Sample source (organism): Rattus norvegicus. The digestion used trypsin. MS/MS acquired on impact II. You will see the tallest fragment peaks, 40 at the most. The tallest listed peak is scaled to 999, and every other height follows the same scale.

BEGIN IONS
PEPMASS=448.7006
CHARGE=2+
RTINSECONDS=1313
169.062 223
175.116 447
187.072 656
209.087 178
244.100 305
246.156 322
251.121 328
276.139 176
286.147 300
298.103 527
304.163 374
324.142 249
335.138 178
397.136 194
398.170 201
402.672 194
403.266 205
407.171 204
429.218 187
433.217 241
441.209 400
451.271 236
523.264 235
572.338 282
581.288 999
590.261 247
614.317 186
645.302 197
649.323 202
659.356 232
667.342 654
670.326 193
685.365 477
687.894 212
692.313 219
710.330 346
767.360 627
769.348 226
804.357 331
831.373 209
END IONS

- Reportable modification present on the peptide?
  None to report.

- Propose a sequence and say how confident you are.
  1) EGEMFQR, confident

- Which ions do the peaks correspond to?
  - 581.288: y4
- 710.330: y5 +E
- 767.360: y6 +G
- 187.072: b2 +EG
- 433.217: y3-NH3
- 169.062: b2-H2O
- 298.103: b3-H2O

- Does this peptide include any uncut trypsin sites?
  None were missed.

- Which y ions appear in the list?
  y4, y5 and y6.